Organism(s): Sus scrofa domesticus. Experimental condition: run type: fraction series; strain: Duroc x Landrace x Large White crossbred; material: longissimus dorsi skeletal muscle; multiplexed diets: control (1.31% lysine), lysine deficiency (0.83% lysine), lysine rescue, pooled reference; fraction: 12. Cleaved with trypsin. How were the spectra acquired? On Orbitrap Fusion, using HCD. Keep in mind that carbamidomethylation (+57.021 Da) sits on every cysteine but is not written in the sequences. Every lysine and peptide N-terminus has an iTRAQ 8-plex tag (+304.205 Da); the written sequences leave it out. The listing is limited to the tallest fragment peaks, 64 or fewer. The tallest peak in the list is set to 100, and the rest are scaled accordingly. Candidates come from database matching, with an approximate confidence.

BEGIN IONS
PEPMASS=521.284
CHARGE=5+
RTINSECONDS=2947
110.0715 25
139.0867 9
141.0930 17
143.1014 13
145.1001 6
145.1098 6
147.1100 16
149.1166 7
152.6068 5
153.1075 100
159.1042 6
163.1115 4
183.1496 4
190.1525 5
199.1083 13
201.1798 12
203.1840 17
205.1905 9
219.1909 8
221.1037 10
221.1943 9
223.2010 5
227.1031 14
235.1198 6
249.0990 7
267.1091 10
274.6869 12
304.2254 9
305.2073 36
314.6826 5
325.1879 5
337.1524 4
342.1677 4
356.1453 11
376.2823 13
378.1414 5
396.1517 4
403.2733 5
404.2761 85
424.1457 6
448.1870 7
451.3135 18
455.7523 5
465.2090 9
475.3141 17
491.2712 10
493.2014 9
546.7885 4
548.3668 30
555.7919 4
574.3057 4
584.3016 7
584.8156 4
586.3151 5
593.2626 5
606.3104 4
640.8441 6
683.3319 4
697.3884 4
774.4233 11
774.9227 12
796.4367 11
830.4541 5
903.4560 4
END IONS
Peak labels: nothing assigned
Peptide call: not identified
Precursor neutral mass: 2601.384 Da